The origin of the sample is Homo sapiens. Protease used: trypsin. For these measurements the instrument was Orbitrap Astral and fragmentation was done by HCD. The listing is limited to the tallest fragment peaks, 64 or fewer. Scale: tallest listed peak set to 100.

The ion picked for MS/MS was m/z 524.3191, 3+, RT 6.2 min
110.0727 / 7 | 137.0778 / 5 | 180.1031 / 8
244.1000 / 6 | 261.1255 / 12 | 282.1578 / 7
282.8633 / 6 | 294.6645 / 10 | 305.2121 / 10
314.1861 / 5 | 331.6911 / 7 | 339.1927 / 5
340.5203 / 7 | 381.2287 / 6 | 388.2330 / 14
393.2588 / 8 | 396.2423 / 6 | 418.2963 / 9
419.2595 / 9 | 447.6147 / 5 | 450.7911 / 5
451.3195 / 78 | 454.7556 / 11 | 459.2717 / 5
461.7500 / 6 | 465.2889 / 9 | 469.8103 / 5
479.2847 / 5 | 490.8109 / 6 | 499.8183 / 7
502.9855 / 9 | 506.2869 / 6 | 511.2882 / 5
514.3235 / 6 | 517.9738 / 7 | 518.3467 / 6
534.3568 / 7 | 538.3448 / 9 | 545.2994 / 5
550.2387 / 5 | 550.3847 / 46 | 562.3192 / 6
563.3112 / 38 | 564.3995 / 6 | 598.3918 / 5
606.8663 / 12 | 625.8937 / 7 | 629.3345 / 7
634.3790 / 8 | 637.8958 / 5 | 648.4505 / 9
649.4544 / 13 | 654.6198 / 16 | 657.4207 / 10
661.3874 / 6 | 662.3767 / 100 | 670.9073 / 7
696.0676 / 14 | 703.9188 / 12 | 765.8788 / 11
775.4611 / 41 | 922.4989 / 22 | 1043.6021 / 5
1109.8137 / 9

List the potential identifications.
[TMTpro]-NSGVLM[Oxidation]VVK[TMTpro], confident, 99%

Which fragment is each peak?
LM[Oxidation] internal	261.1255
intact tag	305.2121
b1	419.2595
y1	451.3195
parent-CH4SO(3+)	502.9855
b2	506.2869
b3-H2O	545.2994
y2	550.3847
b3	563.3112
a4	634.3790
y3	649.4544
b4	662.3767
b5	775.4611
b6	922.4989

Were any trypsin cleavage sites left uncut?
None present.

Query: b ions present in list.
b1, b2, b3, b4, b5 and b6.

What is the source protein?
COX assembly mitochondrial protein homolog (CMC1, Q7Z7K0), residues 44 to 52.